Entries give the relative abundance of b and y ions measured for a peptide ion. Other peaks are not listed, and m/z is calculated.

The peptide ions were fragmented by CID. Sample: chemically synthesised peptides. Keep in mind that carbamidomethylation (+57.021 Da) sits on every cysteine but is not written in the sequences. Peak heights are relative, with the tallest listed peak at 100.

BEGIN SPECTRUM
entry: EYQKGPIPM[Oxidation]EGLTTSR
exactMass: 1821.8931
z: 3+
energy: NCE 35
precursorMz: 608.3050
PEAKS
175.1190:1 y1 / 182.1030:1 y3^2+ / 262.1510:1 y2 / 275.1370:1 b4^2+ / 289.1689:1 y5^2+ / 293.1132:1 b2
303.6477:1 b5^2+ / 352.1741:1 b6^2+ / 363.1987:2 y3 / 382.2009:1 y7^2+ / 408.7162:1 b7^2+ / 421.1718:1 b3
457.2425:1 b8^2+ / 464.2463:6 y4 / 504.2449:100 y9^2+ / 577.3304:3 y5 / 595.2816:1 b10^2+ / 623.7922:1 b11^2+
634.3519:4 y6 / 637.8241:10 y12^2+ / 680.3343:1 b12^2+ / 701.8716:11 y13^2+ / 703.3409:2 b6 / 730.8582:1 b13^2+
763.3945:5 y7 / 765.9009:5 y14^2+ / 781.3820:3 b14^2+ / 816.4250:10 b7 / 824.8980:1 b15^2+ / 910.4299:1 y8
1007.4826:4 y9 / 1060.5132:1 b9
END SPECTRUM

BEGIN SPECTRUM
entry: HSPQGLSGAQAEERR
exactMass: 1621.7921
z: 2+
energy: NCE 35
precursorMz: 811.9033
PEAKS
322.1510:1 b3 / 331.2201:12 y2 / 354.1772:1 b7^2+ / 382.6879:1 b8^2+ / 418.2065:1 b9^2+ / 430.2227:1 y7^2+
450.2096:2 b4 / 460.2627:12 y3 / 507.2310:1 b5 / 582.2756:1 b12^2+ / 587.3022:2 y11^2+ / 589.3052:1 y4
620.3151:3 b6 / 646.7969:1 b13^2+ / 651.3315:2 y12^2+ / 660.3423:3 y5 / 699.8578:100 y13^2+ / 707.3471:3 b7
724.8475:22 b14^2+ / 743.3738:32 y14^2+ / 764.3686:8 b8 / 788.4009:13 y6 / 835.4057:2 b9 / 859.4380:2 y7
916.4595:4 y8 / 963.4643:4 b10 / 1003.4915:7 y9 / 1034.5013:2 b11 / 1116.5756:2 y10 / 1163.5439:18 b12
1173.5970:3 y11 / 1292.5865:25 b13 / 1301.6556:1 y12 / 1398.7084:4 y13 / 1448.6876:22 b14 / 1485.7405:1 y14
END SPECTRUM

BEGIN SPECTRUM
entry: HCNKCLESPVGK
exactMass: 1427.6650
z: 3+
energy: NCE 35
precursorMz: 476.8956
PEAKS
147.1128:8 y1 / 152.1050:1 y3^2+ / 204.1343:11 y2 / 206.5735:1 b3^2+ / 244.1474:3 y5^2+ / 298.0968:11 b2
303.2027:6 y3 / 350.6363:13 b5^2+ / 365.2107:4 y7^2+ / 400.2554:18 y4 / 407.1783:36 b6^2+ / 412.1398:8 b3
445.2260:29 y8^2+ / 471.6996:100 b7^2+ / 487.2875:23 y5 / 509.2735:5 y9^2+ / 515.2157:17 b8^2+ / 540.2347:12 b4
563.7421:8 b9^2+ / 566.2950:20 y10^2+ / 613.2762:25 b10^2+ / 616.3301:39 y6 / 641.7870:14 b11^2+ / 646.3103:46 y11^2+
700.2654:3 b5 / 729.4141:29 y7 / 813.3494:1 b6 / 889.4448:5 y8 / 942.3920:2 b7 / 1017.5397:1 y9
1029.4241:1 b8
END SPECTRUM

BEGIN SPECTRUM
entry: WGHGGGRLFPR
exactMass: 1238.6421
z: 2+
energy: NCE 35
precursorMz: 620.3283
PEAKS
175.1190:4 y1 / 244.1080:6 b2 / 248.1086:1 b5^2+ / 272.1717:24 y2 / 276.6193:2 b6^2+ / 373.2270:6 y6^2+
381.1670:23 b3 / 401.7378:4 y7^2+ / 411.2119:5 b8^2+ / 419.2401:17 y3 / 430.2485:38 y8^2+ / 438.1884:11 b4
484.7461:11 b9^2+ / 495.2099:16 b5 / 498.7780:100 y9^2+ / 527.2887:21 y10^2+ / 532.3242:33 y4 / 533.2725:23 b10^2+
552.2314:3 b6 / 688.4253:3 y5 / 708.3325:27 b7 / 745.4468:17 y6 / 802.4683:7 y7 / 821.4165:14 b8
859.4897:20 y8 / 968.4849:46 b9 / 996.5486:7 y9 / 1053.5701:1 y10 / 1065.5377:24 b10
END SPECTRUM

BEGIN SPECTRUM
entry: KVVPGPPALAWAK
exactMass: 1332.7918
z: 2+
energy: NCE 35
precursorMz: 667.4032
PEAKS
218.1499:2 y2 / 228.1707:2 b2 / 327.2391:20 b3 / 330.1974:1 y6^2+ / 338.2130:1 b7^2+ / 378.7238:1 y7^2+
404.2292:3 y3 / 424.2918:1 b4 / 427.2502:3 y8^2+ / 430.2737:1 b9^2+ / 455.7609:1 y9^2+ / 465.7922:1 b10^2+
475.2664:2 y4 / 481.3133:3 b5 / 504.2873:16 y10^2+ / 553.8215:27 y11^2+ / 558.8318:3 b11^2+ / 578.3661:3 b6
588.3504:3 y5 / 594.3504:6 b12^2+ / 603.3557:5 y12^2+ / 659.3875:8 y6 / 675.4188:1 b7 / 746.4559:1 b8
756.4403:3 y7 / 853.4930:7 y8 / 859.5400:3 b9 / 910.5145:5 y9 / 930.5771:5 b10 / 1007.5673:100 y10
1106.6357:9 y11 / 1116.6564:5 b11 / 1187.6935:6 b12 / 1205.7041:6 y12
END SPECTRUM

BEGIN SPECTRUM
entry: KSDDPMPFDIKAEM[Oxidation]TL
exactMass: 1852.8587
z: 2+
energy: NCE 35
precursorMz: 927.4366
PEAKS
331.1612:7 b3 / 380.1850:3 y3 / 446.1881:77 b4 / 509.2276:1 y4 / 517.2184:1 b9^2+ / 542.2732:1 y9^2+
543.2409:1 b5 / 580.2647:3 y5 / 590.7996:1 y10^2+ / 656.3198:5 y11^2+ / 673.3265:3 b12^2+ / 674.2814:37 b6
704.8462:4 y12^2+ / 708.3597:19 y6 / 737.8478:7 b13^2+ / 762.3597:3 y13^2+ / 771.3342:2 b7 / 811.3655:10 b14^2+
819.8731:1 y14^2+ / 821.4437:59 y7 / 861.8893:20 b15^2+ / 863.3892:13 y15^2+ / 918.4026:30 b8 / 936.4706:5 y8
1033.4296:55 b9 / 1083.5391:3 y9 / 1146.5135:20 b10 / 1180.5918:37 y10 / 1274.6085:16 b11 / 1311.6323:2 y11
1345.6456:19 b12 / 1408.6851:100 y12 / 1474.6882:7 b13 / 1523.7120:8 y13 / 1621.7236:1 b14 / 1638.7390:1 y14
1725.7710:2 y15
END SPECTRUM

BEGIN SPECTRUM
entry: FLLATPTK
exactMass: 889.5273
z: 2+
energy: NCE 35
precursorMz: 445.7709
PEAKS
147.1128:1 y1 / 248.1605:1 y2 / 259.1526:1 y5^2+ / 261.1598:40 b2 / 315.6947:2 y6^2+ / 345.2133:3 y3
372.2367:1 y7^2+ / 374.2438:10 b3 / 445.2809:1 b4 / 517.2980:20 y5 / 546.3286:1 b5 / 630.3821:100 y6
643.3813:1 b6 / 743.4662:3 y7 / 744.4291:1 b7
END SPECTRUM

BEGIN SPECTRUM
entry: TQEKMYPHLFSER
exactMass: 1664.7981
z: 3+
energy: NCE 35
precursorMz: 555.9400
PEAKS
175.1190:7 y1 / 196.1004:1 y3^2+ / 230.1135:11 b2 / 244.1292:1 b4^2+ / 269.6346:2 y4^2+ / 304.1616:1 y2
309.6494:1 b5^2+ / 326.1767:2 y5^2+ / 359.1561:4 b3 / 391.1811:6 b6^2+ / 391.1936:6 y3 / 394.7061:9 y6^2+
439.7075:4 b7^2+ / 443.2325:20 y7^2+ / 487.2511:2 b4 / 508.2369:36 b8^2+ / 524.7642:22 y8^2+ / 538.2620:100 y4
564.7789:5 b9^2+ / 590.2844:7 y9^2+ / 618.2916:5 b5 / 638.3132:5 b10^2+ / 651.3461:47 y5 / 654.3319:24 y10^2+
681.8292:3 b11^2+ / 718.8532:49 y11^2+ / 746.3505:4 b12^2+ / 781.3549:8 b6 / 788.4050:9 y6 / 878.4077:2 b7
885.4577:13 y7 / 1015.4666:2 b8 / 1048.5210:3 y8 / 1179.5615:2 y9
END SPECTRUM

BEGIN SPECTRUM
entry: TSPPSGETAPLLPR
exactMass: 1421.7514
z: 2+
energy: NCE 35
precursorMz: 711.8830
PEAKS
272.1717:1 y2 / 286.1397:1 b3 / 383.1925:1 b4 / 384.2423:1 y7^2+ / 385.2558:1 y3 / 470.2245:1 b5
477.2744:1 y9^2+ / 498.3398:1 y4 / 527.2460:1 b6 / 569.3168:1 y11^2+ / 595.3926:4 y5 / 617.8431:100 y12^2+
656.2886:1 b7 / 661.3591:1 y13^2+ / 666.4297:1 y6 / 757.3363:1 b8 / 767.4774:1 y7 / 828.3734:2 b9
896.5200:1 y8 / 925.4261:1 b10 / 953.5414:1 y9 / 1038.5103:1 b11 / 1040.5735:1 y10 / 1137.6262:1 y11
1151.5942:2 b12 / 1234.6790:1 y12 / 1248.6471:1 b13
END SPECTRUM